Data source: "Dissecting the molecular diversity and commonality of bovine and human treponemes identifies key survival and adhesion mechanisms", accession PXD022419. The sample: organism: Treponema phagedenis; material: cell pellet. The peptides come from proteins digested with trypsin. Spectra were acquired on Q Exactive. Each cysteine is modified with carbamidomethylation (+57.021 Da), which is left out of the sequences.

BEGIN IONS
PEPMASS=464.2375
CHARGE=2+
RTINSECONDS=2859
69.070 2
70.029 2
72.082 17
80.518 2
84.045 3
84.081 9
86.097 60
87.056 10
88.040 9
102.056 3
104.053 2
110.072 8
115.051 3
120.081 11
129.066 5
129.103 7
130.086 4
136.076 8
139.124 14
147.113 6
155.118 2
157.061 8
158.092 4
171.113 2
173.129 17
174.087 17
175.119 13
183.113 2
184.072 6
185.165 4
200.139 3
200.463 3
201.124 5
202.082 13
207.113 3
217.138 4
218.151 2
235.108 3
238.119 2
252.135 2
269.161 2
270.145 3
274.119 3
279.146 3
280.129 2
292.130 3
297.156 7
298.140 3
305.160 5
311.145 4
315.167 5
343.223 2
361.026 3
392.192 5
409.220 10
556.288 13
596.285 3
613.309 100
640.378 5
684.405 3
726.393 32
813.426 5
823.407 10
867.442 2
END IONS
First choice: GGSLGFSFR
Posterior probability: 75%
Peak identities: y1 (175.119), y3 (409.220), y4 (556.288), y5 (613.309), y6 (726.393), y7 (813.426), b2 (115.051), b3 (202.082), b4 (315.167), y1-NH3 (158.092), y2-NH3 (305.160), y3-NH3 (392.192), y5-NH3 (596.285), b3-H2O (184.072), b4-H2O (297.156), a2 (87.056), a3 (174.087), int. LG (171.113), int. SL-CO (173.129), int. SL-H2O (183.113), int. SL (201.124), int. FS-CO (207.113), int. FS (235.108), int. GFS-H2O (274.119), int. GFS (292.130), immonium L/I (86.097), immonium F (120.081)